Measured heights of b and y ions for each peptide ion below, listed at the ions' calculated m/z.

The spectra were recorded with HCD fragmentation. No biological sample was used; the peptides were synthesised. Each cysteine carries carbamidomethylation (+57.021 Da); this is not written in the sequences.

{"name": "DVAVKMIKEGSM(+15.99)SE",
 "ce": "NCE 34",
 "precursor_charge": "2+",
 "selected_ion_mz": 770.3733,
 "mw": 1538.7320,
 "masses": [148.060,215.103,235.092,286.140,382.128,385.208,469.160,513.303,526.181,578.273,627.807,644.344,655.224,663.326,712.860,757.428,783.319,896.403,1014.565,1027.443,1155.538,1158.619,1254.607],
 "heights": [6,65,8,100,3,13,1,2,1,7,3,14,3,4,1,7,15,9,2,14,13,1,2],
 "assignment": ["y1","b2","y2","b3","y3","b4","y4","b5","y5","y10²⁺","y11²⁺","b6","y6","y12²⁺","y13²⁺","b7","y7","y8","b9","y9","y10","b11","y11"]}

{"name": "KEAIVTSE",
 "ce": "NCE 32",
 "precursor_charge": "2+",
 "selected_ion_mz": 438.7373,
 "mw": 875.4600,
 "masses": [148.060,235.092,258.145,329.182,336.140,442.266,541.334,642.382,729.414],
 "heights": [97,100,16,10,9,42,27,10,5],
 "assignment": ["y1","y2","b2","b3","y3","b4","b5","b6","b7"]}

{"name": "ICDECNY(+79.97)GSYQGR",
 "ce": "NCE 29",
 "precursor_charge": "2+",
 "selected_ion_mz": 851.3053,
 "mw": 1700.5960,
 "masses": [175.119,232.140,274.122,360.199,389.149,523.262,592.713,610.294,667.316,794.763,910.345,1024.388,1184.419,1313.462,1428.489],
 "heights": [10,45,51,23,33,31,8,12,72,45,41,47,59,14,100],
 "assignment": ["y1","y2","b2","y3","b3","y4","y9²⁺","y5","y6","y12²⁺","y7","y8","y9","y10","y11"]}

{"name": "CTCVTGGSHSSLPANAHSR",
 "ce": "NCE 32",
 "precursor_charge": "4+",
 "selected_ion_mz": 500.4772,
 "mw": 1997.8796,
 "masses": [175.119,200.109,219.114,235.627,262.086,262.151,292.649,376.694,392.867,399.210,422.116,433.236,440.885,459.892,470.247,493.575,520.268,526.597,567.719,579.941,584.290,588.797,624.261,655.327,660.824,689.335,739.858,752.380,789.393,865.464,869.408,952.496,1039.528],
 "heights": [8,13,2,8,41,17,9,88,10,36,15,4,4,14,30,43,6,9,7,7,50,13,3,32,7,33,89,100,20,8,3,14,15],
 "assignment": ["y1","y3²⁺","y6³⁺","y4²⁺","b2","y2","y5²⁺","y7²⁺","y11³⁺","y3","b3","y8²⁺","y13³⁺","y14³⁺","y4","y15³⁺","y10²⁺","y16³⁺","b11²⁺","y17³⁺","y5","y11²⁺","b12²⁺","y6","y13²⁺","y14²⁺","y15²⁺","y7","y16²⁺","y8","y17²⁺","y9","y10"]}

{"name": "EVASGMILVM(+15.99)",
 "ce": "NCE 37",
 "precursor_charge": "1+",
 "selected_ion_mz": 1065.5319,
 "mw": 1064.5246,
 "masses": [166.053,229.118,265.122,300.155,378.206,387.187,444.209,491.290,575.249,688.333,801.417],
 "heights": [100,34,81,19,12,7,34,2,49,12,1],
 "assignment": ["y1","b2","y2","b3","y3","b4","b5","y4","b6","b7","b8"]}

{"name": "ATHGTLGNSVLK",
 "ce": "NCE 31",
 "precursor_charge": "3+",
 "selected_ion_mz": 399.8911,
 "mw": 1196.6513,
 "masses": [147.113,173.092,223.652,260.197,280.674,310.151,359.265,367.172,376.688,420.204,446.297,468.220,513.291,560.340,581.304,617.362,638.326,730.446,752.369,839.401,888.515],
 "heights": [64,2,2,100,1,17,22,22,1,2,47,51,2,23,8,53,13,3,5,2,1],
 "assignment": ["y1","b2","y4²⁺","y2","y5²⁺","b3","y3","b4","b8²⁺","b9²⁺","y4","b5","y10²⁺","y5","b6","y6","b7","y7","b8","b9","y9"]}

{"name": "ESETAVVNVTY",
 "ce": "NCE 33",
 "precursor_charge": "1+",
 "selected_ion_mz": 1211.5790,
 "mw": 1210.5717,
 "masses": [182.081,217.082,283.129,346.124,382.197,447.172,518.209,595.309,617.278,716.346,830.389,929.457,1030.505],
 "heights": [3,13,23,13,4,15,97,4,100,28,23,30,3],
 "assignment": ["y1","b2","y2","b3","y3","b4","b5","y5","b6","b7","b8","b9","b10"]}

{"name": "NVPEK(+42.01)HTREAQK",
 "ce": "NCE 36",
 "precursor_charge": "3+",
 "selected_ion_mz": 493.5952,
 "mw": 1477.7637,
 "masses": [147.113,214.119,435.233,520.286,567.289,584.807,631.352,633.333,732.400,869.459,1039.564,1168.607],
 "heights": [21,8,3,25,3,18,4,100,16,20,9,3],
 "assignment": ["y1","b2","y7²⁺","y8²⁺","b9²⁺","y9²⁺","y5","y10²⁺","y6","y7","y8","y9"]}

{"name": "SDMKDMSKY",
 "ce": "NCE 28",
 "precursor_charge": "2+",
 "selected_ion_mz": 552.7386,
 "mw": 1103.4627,
 "masses": [182.081,203.066,310.176,334.107,386.189,397.208,451.709,462.202,509.223,528.249,577.229,643.276,708.269,771.371,795.301,902.411,923.396,1017.438],
 "heights": [76,30,19,7,9,10,100,36,19,12,29,46,28,40,58,34,28,4],
 "assignment": ["y1","b2","y2","b3","y6²⁺","y3","y7²⁺","b4","y8²⁺","y4","b5","y5","b6","y6","b7","y7","b8","y8"]}

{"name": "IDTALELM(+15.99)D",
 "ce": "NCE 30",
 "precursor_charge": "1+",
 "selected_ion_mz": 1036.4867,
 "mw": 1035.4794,
 "masses": [229.118,281.080,330.166,394.164,401.203,514.287,523.207,636.291,643.330,756.414],
 "heights": [11,93,62,66,100,40,11,17,84,14],
 "assignment": ["b2","y2","b3","y3","b4","b5","y4","y5","b6","b7"]}

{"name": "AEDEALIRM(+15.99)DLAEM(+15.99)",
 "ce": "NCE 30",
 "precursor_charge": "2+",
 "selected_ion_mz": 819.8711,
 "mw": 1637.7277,
 "masses": [166.053,201.087,295.096,316.114,366.133,445.157,516.194,580.766,629.278,897.380,1010.465,1123.549,1160.525,1194.586,1273.609,1344.646,1473.689],
 "heights": [100,27,31,46,28,15,14,10,18,30,18,20,36,15,36,36,17],
 "assignment": ["y1","b2","y2","b3","y3","b4","b5","b10²⁺","b6","y7","y8","y9","b10","y10","b11","b12","b13"]}

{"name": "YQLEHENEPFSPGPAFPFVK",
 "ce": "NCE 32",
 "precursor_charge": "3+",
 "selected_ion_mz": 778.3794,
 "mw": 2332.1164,
 "masses": [147.113,246.181,292.129,393.250,403.234,405.213,431.745,457.704,480.271,490.302,522.225,523.787,534.256,570.751,637.371,645.848,671.315,687.802,708.408,800.357,805.461,862.482,914.400,959.535,1043.443,1046.567,1193.635,1287.564,1290.688,1374.596],
 "heights": [15,13,29,5,47,5,10,4,61,81,7,14,2,24,23,3,12,3,13,17,40,57,19,100,83,25,6,11,5,14],
 "assignment": ["y1","y2","b2","y3","y7²⁺","b3","y8²⁺","b7²⁺","y9²⁺","y4","b8²⁺","y10²⁺","b4","b9²⁺","y5","y12²⁺","b5","b11²⁺","y6","b6","y7","y8","b7","y9","b8","y10","y11","b10","y12","b11"]}

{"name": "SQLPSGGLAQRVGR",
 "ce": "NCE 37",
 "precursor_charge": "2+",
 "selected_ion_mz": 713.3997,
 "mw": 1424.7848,
 "masses": [175.119,216.098,232.140,329.182,331.209,428.759,457.270,487.310,500.786,549.312,597.833,605.854,669.884,686.406,856.511,913.533,1000.565,1095.591,1097.617,1194.659,1210.702,1251.680],
 "heights": [10,100,4,9,5,2,2,1,1,52,2,16,2,2,1,2,4,2,23,3,2,2],
 "assignment": ["y1","b2","y2","b3","y3","y8²⁺","y9²⁺","y4","y10²⁺","y11²⁺","b12²⁺","y12²⁺","y13²⁺","y6","y8","y9","y10","b11","y11","b12","y12","b13"]}